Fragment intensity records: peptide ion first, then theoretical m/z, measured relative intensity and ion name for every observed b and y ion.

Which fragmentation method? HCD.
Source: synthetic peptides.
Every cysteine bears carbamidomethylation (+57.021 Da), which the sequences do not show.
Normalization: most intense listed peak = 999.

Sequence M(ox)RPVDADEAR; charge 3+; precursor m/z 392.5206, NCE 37
1. 175.119,872 (y1)
2. 246.156,999 (y2)
3. 304.144,207 (b2)
4. 375.199,876 (y3)
5. 490.226,672 (y4)
6. 500.265,111 (b4)
7. 561.263,454 (y5)
8. 615.292,419 (b5)
9. 676.290,228 (y6)

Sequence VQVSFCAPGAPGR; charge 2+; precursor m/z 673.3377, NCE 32
1. 175.119,47 (y1)
2. 228.134,999 (b2)
3. 232.140,14 (y2)
4. 277.656,10 (y6²⁺)
5. 327.203,128 (b3)
6. 329.193,262 (y3)
7. 400.230,24 (y4)
8. 414.235,33 (b4)
9. 457.252,43 (y5)
10. 554.305,663 (y6)
11. 561.303,12 (b5)
12. 625.342,254 (y7)
13. 785.372,452 (y8)
14. 792.371,7 (b7)
15. 932.441,299 (y9)
16. 1019.473,837 (y10)
17. 1118.541,715 (y11)
18. 1246.600,7 (y12)

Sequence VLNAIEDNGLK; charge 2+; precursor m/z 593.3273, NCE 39
1. 147.113,250 (y1)
2. 213.160,749 (b2)
3. 260.197,140 (y2)
4. 317.218,354 (y3)
5. 327.203,461 (b3)
6. 394.711,8 (y7²⁺)
7. 398.240,155 (b4)
8. 431.261,772 (y4)
9. 546.288,561 (y5)
10. 675.331,999 (y6)
11. 788.415,579 (y7)
12. 859.452,400 (y8)
13. 869.436,58 (b8)
14. 973.495,500 (y9)
15. 1086.579,55 (y10)

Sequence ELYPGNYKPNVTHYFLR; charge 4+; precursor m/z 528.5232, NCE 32
1. 175.119,89 (y1)
2. 243.134,126 (b2)
3. 288.203,33 (y2)
4. 299.671,23 (y4²⁺)
5. 368.200,124 (y5²⁺)
6. 382.873,19 (y9³⁺)
7. 406.197,17 (b3)
8. 418.724,37 (y6²⁺)
9. 435.271,101 (y3)
10. 517.940,52 (y12³⁺)
11. 525.280,30 (y8²⁺)
12. 531.766,14 (b9²⁺)
13. 536.948,223 (y13³⁺)
14. 569.298,999 (y14³⁺)
15. 573.806,309 (y9²⁺)
16. 598.335,205 (y4)
17. 623.653,91 (y15³⁺)
18. 637.854,89 (y10²⁺)
19. 719.385,54 (y11²⁺)
20. 735.394,144 (y5)
21. 776.407,48 (y12²⁺)
22. 804.918,131 (y13²⁺)
23. 836.441,73 (y6)
24. 853.444,43 (y14²⁺)
25. 935.510,24 (y7)
26. 1049.553,14 (y8)
27. 1146.605,114 (y9)

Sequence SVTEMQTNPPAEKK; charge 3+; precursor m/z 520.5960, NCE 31
1. 147.113,62 (y1)
2. 187.108,426 (b2)
3. 275.208,104 (y2)
4. 288.155,53 (b3)
5. 335.200,183 (y6²⁺)
6. 404.250,20 (y3)
7. 417.198,19 (b4)
8. 475.287,20 (y4)
9. 506.775,55 (y9²⁺)
10. 548.238,13 (b5)
11. 572.295,232 (y10²⁺)
12. 636.816,96 (y11²⁺)
13. 669.393,999 (y6)
14. 687.340,737 (y12²⁺)
15. 783.436,192 (y7)
16. 884.484,279 (y8)
17. 1012.542,94 (y9)
18. 1143.583,87 (y10)

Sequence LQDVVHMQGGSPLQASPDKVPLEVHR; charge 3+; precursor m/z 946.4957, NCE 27
1. 175.119,187 (y1)
2. 242.150,160 (b2)
3. 312.178,63 (y2)
4. 357.177,279 (b3)
5. 411.246,94 (y3)
6. 456.245,266 (b4)
7. 489.298,70 (y8²⁺)
8. 555.314,157 (b5)
9. 595.338,282 (y10²⁺)
10. 638.854,229 (y11²⁺)
11. 674.373,106 (y12²⁺)
12. 692.373,325 (b6)
13. 738.402,71 (y13²⁺)
14. 745.875,114 (b14²⁺)
15. 750.426,871 (y6)
16. 781.393,133 (b15²⁺)
17. 823.413,254 (b7)
18. 843.470,157 (y15²⁺)
19. 849.494,164 (y7)
20. 886.986,50 (y16²⁺)
21. 915.497,120 (y17²⁺)
22. 944.008,574 (y18²⁺)
23. 951.472,253 (b8)
24. 977.589,126 (y8)
25. 1008.037,514 (y19²⁺)
26. 1044.531,295 (b20²⁺)
27. 1065.515,81 (b10)
28. 1073.557,652 (y20²⁺)
29. 1142.087,999 (y21²⁺)
30. 1152.547,164 (b11)
31. 1189.669,539 (y10)
32. 1191.621,438 (y22²⁺)
33. 1241.155,48 (y23²⁺)
34. 1249.599,60 (b12)
35. 1276.701,165 (y11)
36. 1298.669,158 (y24²⁺)
37. 1332.184,95 (b25²⁺)
38. 1347.738,109 (y12)
39. 1362.683,104 (b13)
40. 1362.698,104 (y25²⁺)
41. 1490.742,83 (b14)
42. 1561.779,51 (b15)
43. 1648.811,84 (b16)

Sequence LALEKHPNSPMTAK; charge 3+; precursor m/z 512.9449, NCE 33
1. 147.113,205 (y1)
2. 185.128,505 (b2)
3. 218.150,125 (y2)
4. 274.149,14 (y5²⁺)
5. 298.213,37 (b3)
6. 319.198,117 (y3)
7. 423.213,383 (y8²⁺)
8. 427.255,32 (b4)
9. 450.238,33 (y4)
10. 452.256,41 (b8²⁺)
11. 491.742,295 (y9²⁺)
12. 495.772,32 (b9²⁺)
13. 547.291,237 (y5)
14. 555.350,15 (b5)
15. 555.790,231 (y10²⁺)
16. 609.819,12 (b11²⁺)
17. 620.311,286 (y11²⁺)
18. 634.323,197 (y6)
19. 660.342,17 (b12²⁺)
20. 676.853,839 (y12²⁺)
21. 692.409,30 (b6)
22. 695.861,8 (b13²⁺)
23. 712.372,802 (y13²⁺)
24. 748.366,194 (y7)
25. 845.419,999 (y8)
26. 982.477,203 (y9)
27. 1110.572,27 (y10)

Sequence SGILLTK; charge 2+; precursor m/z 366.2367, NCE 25
1. 145.061,209 (b2)
2. 147.113,144 (y1)
3. 237.668,11 (y4²⁺)
4. 248.160,395 (y2)
5. 258.145,231 (b3)
6. 294.210,76 (y5²⁺)
7. 361.245,395 (y3)
8. 371.229,50 (b4)
9. 474.329,999 (y4)
10. 484.313,15 (b5)
11. 585.361,3 (b6)
12. 587.413,393 (y5)
13. 644.434,483 (y6)

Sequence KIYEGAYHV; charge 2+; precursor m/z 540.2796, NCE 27
1. 118.086,8 (y1)
2. 242.186,130 (b2)
3. 255.145,267 (y2)
4. 405.250,39 (b3)
5. 418.208,72 (y3)
6. 419.690,17 (y7²⁺)
7. 476.232,11 (y8²⁺)
8. 481.740,464 (b8²⁺)
9. 489.246,17 (y4)
10. 534.292,42 (b4)
11. 546.267,196 (y5)
12. 591.314,9 (b5)
13. 662.351,45 (b6)
14. 675.310,153 (y6)
15. 825.414,336 (b7)
16. 838.373,999 (y7)
17. 951.457,398 (y8)
18. 962.473,39 (b8)

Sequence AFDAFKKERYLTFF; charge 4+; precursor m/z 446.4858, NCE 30
1. 166.086,999 (y1)
2. 219.113,181 (b2)
3. 313.155,89 (y2)
4. 334.140,209 (b3)
5. 405.177,129 (b4)
6. 685.367,192 (b11²⁺)
7. 735.891,572 (b12²⁺)

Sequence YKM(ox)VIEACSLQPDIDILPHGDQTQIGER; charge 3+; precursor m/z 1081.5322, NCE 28
1. 175.119,221 (y1)
2. 292.166,201 (b2)
3. 361.183,66 (y3)
4. 439.201,105 (b3)
5. 474.267,104 (y4)
6. 538.269,150 (b4)
7. 570.773,206 (y10²⁺)
8. 619.300,405 (y11²⁺)
9. 651.353,112 (b5)
10. 732.384,72 (y13²⁺)
11. 780.396,61 (b6)
12. 831.432,171 (y7)
13. 851.433,60 (b7)
14. 890.418,49 (b15²⁺)
15. 952.479,249 (y17²⁺)
16. 1003.480,324 (y9)
17. 1098.496,51 (b9)
18. 1116.566,85 (y20²⁺)
19. 1140.539,101 (y10)
20. 1196.582,58 (y21²⁺)
21. 1232.100,82 (y22²⁺)
22. 1237.592,999 (y11)
23. 1339.638,111 (b11)
24. 1350.676,159 (y12)
25. 1691.871,50 (y15)
26. 1903.951,104 (y17)

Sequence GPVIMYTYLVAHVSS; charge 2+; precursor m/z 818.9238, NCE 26
1. 155.081,159 (b2)
2. 254.150,511 (b3)
3. 367.234,326 (b4)
4. 498.274,243 (b5)
5. 500.246,128 (y5)
6. 599.315,158 (y6)
7. 673.352,140 (b12²⁺)
8. 692.352,123 (y12²⁺)
9. 762.385,450 (b7)
10. 766.403,140 (b14²⁺)
11. 790.413,999 (y14²⁺)
12. 875.462,134 (y8)
13. 976.510,279 (y9)
14. 1139.573,406 (y10)
15. 1270.614,453 (y11)
16. 1383.698,199 (y12)